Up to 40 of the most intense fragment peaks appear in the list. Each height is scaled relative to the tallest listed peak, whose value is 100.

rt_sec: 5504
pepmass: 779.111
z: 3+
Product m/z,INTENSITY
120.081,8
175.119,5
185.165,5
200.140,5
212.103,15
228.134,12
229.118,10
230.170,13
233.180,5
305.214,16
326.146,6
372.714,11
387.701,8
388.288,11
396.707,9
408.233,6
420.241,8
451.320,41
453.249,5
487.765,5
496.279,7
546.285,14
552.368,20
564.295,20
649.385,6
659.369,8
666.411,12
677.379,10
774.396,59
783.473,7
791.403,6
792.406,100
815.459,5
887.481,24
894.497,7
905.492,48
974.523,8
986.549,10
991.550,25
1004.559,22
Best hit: [+304.2071]-DGSIDLVINLPNNNTK[+304.2071]
Confidence: 99%
Other candidates: none close
Modifications: a TMTpro tag on the N-terminus and a TMTpro tag on K16 | Chemical formula: C89[13C]14H173N23[15N]4O33 | Backbone bonds with an ion: 11 of 15 | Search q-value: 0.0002 | Organism: Rattus norvegicus | Residues the ladder does not order: G2-S3, I8-L10
Ions assigned: 200.140 -> IN-CO internal, 212.103 -> PN internal, 228.134 -> IN internal, 229.118 -> ID internal, 305.214 -> whole tag, 326.146 -> PNN internal, 420.241 -> b1, 451.320 -> y1, 487.765 -> y6-NH3²⁺, 496.279 -> y6²⁺, 546.285 -> b3-H2O, 552.368 -> y2, 564.295 -> b3, 649.385 -> y3-NH3, 659.369 -> b4-H2O, 666.411 -> y3, 677.379 -> b4, 774.396 -> b5-H2O, 792.406 -> b5, 887.481 -> b6-H2O, 894.497 -> y5, 905.492 -> b6, 974.523 -> y6-NH3, 986.549 -> b7-H2O, 991.550 -> y6, 1004.559 -> b7

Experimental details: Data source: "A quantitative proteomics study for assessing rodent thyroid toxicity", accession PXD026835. The sample was prepared from Rattus norvegicus. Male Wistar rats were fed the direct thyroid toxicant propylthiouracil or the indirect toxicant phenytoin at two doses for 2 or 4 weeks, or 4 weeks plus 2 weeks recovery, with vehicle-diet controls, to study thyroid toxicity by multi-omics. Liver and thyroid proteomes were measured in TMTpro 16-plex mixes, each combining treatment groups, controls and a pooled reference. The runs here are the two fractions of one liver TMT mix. Experimental condition: strain: Wistar (RjHan:WI), male; material: liver; fraction: 1. The digest was prepared with trypsin. Which instrument and fragmentation? Q Exactive HF and HCD.